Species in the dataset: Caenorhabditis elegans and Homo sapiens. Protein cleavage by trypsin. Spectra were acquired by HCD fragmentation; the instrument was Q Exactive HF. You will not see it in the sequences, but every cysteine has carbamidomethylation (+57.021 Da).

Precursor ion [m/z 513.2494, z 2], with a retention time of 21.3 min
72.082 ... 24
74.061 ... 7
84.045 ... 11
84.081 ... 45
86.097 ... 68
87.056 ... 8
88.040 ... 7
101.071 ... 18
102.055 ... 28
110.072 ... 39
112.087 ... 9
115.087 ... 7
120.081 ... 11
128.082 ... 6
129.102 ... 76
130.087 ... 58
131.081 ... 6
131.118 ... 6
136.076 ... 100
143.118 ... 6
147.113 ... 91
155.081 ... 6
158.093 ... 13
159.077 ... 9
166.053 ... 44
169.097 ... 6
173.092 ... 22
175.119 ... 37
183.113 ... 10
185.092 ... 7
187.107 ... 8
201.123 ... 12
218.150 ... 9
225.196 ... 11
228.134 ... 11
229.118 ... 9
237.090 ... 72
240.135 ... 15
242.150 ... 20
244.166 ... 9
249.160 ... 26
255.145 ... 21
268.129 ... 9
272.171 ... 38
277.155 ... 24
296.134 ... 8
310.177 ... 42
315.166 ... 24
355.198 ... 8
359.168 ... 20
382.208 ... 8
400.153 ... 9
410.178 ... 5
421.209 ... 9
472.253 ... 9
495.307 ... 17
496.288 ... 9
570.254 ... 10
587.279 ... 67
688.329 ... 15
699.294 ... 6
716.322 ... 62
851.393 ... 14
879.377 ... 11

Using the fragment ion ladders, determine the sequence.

Neutral precursor mass: 1024.484 Da, from m/z 513.2494 at charge 2+.

b series, read from the N-terminus, starting from a proton (1.007):
b? 359.168: +358.161 = residues left unassigned
b? 472.253: +113.085 = L/I
b? 587.279: +115.026 = D
b? 716.322: +129.043 = E
b? 879.377: +163.055 = Y
Between the last b ion and the whole peptide (MH+ - H2O): 128.10 = K

Partial sequence: [gap 358.161]LDEYK. L = Leu or Ile.

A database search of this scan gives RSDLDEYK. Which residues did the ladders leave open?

358.161: RSD, 358.160 by calculation
Whole peptide: calculated 1024.483 Da, measured 1024.484.

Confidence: 0.99
Fragment matches: y1 147.113, y2 310.177, b3 359.168, b4 472.253, b5 587.279, b6 716.322, b7 879.377, y1-H2O 129.102, y1-NH3 130.087, y3-H2O 421.209, b5-NH3 570.254, b6-NH3 699.294, a6 688.329, a7 851.393, immonium E-H2O 84.045, immonium K-NH3 84.081, immonium L/I 86.097, immonium D 88.040, immonium E 102.055, immonium R-NH3 112.087, immonium Y 136.076